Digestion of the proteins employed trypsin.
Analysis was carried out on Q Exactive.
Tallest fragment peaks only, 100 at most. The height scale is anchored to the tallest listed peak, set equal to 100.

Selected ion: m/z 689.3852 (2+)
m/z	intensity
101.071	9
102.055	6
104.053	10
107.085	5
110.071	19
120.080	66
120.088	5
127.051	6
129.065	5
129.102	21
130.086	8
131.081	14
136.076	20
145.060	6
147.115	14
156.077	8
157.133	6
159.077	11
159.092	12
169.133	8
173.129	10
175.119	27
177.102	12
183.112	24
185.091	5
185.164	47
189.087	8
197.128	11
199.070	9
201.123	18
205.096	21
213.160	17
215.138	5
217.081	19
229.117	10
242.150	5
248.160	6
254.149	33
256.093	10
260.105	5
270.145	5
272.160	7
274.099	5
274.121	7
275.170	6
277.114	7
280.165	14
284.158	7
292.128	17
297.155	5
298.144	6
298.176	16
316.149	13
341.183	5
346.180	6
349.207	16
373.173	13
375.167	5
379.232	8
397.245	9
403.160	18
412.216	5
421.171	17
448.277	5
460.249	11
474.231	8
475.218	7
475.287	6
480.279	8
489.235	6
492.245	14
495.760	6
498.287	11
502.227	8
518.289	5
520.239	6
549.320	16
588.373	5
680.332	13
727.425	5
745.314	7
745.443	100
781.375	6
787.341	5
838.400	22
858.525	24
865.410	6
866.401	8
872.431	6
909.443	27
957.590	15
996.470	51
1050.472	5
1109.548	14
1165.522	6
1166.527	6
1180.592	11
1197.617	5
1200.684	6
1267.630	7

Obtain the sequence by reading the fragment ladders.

Charge 2+ and m/z 689.3852 put the neutral mass of the precursor at 1376.756 Da.

y ladder, starting at 19.018 for water plus a proton, read from the C-terminus:
y1 147.115: +128.097 = K
y2 248.160: +101.045 = T
y3 349.207: +101.047 = T
y4 448.277: +99.070 = V
y5 549.320: +101.043 = T
y7 745.443: +196.123 = a gap, perhaps P + V
y8 858.525: +113.082 = L/I
y9 957.590: +99.065 = V
The gap from the last y ion to the whole peptide (MH+) is 420.17, which corresponds to a gap that this step does not resolve

The b-ion series, read from the N-terminus, with a start of 1.007 (one proton):
b2 205.096: +204.089 = a gap, perhaps F + G
b3 292.128: +87.032 = S
b4 421.171: +129.043 = E
b5 520.239: +99.068 = V

Together the steps give [204.089]SEVL[196.123]TVTTK, with each open stretch written as its mass. I and L are not distinguished.

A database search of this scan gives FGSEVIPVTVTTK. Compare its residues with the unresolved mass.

204.089 = FG (calculated 204.090)
196.123 = PV (calculated 196.121)
Total: 1376.755 Da calculated, 1376.756 Da from the precursor.

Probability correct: 99%
Marked peaks: {"147.115": "y1", "248.160": "y2", "349.207": "y3", "448.277": "y4", "549.320": "y5", "745.443": "y7", "858.525": "y8", "957.590": "y9", "205.096": "b2", "292.128": "b3", "421.171": "b4", "520.239": "b5", "129.102": "y1-H2O", "130.086": "y1-NH3", "274.121": "b3-H2O", "403.160": "b4-H2O", "502.227": "b5-H2O", "177.102": "a2", "492.245": "a5", "280.165": "internal PVT-H2O", "298.176": "internal PVT", "316.149": "internal SEV", "373.173": "internal GSEV", "397.245": "internal PVTV", "498.287": "internal PVTVT", "102.055": "Imm-E", "120.080": "Imm-F"}